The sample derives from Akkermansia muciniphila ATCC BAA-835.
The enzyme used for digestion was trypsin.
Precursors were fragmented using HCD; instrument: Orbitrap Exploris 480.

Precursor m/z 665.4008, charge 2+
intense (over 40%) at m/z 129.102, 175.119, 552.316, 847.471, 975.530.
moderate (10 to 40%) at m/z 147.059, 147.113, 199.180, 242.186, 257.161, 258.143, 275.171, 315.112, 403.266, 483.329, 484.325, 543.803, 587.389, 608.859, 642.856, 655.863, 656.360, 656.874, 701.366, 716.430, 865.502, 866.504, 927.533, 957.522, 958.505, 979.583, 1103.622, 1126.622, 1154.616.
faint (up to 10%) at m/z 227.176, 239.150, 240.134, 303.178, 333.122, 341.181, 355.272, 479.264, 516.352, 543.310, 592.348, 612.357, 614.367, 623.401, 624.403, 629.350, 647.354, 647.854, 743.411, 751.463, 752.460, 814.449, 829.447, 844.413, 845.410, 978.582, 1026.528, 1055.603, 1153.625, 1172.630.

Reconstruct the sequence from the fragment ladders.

A neutral mass of 1328.787 Da follows from the precursor at m/z 665.4008 with charge 2+.

y ladder from the C-terminus, baseline water + proton = 19.018:
y1 147.113: +128.095 = K
y2 275.171: +128.058 = Q
y3 403.266: +128.095 = K
y4 516.352: +113.086 = L/I
y5 587.389: +71.037 = A
y6 716.430: +129.041 = E
y7 847.471: +131.041 = M
y8 975.530: +128.059 = Q
y9 1103.622: +128.092 = K
Remainder from the last y ion to MH+: 226.17 = maybe L/I + L/I

In the b series, reading runs from the N-terminus and begins at a proton (1.007):
b2 227.176: +226.169 = maybe L/I + L/I
b3 355.272: +128.096 = K
b4 483.329: +128.057 = Q
b5 614.367: +131.038 = M
b6 743.411: +129.044 = E
b7 814.449: +71.038 = A
b8 927.533: +113.084 = L/I
Going from the last b ion to the whole peptide (MH+ minus water): 384.25 = an unread stretch

So far the sequence reads {226.169}KQMEALKQK, with masses in place of the unread parts. L = Leu or Ile.

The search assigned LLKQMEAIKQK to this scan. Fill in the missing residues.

226.169: LL, 226.168 by calculation
The peptide's calculated mass is 1328.785 Da.

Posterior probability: 99%
Peaks accounted for: 147.113 is y1, 275.171 is y2, 403.266 is y3, 516.352 is y4, 587.389 is y5, 716.430 is y6, 847.471 is y7, 975.530 is y8, 1103.622 is y9, 552.316 is y9²⁺, 608.859 is y10²⁺, 227.176 is b2, 355.272 is b3, 483.329 is b4, 614.367 is b5, 743.411 is b6, 814.449 is b7, 927.533 is b8, 592.348 is b10²⁺, 129.102 is y1-H2O, 257.161 is y2-H2O, 258.143 is y2-NH3, 957.522 is y8-H2O, 958.505 is y8-NH3, 479.264 is y8-H2O²⁺, 543.310 is y9-H2O²⁺, 543.803 is y9-NH3²⁺, 199.180 is a2, 242.186 is LK internal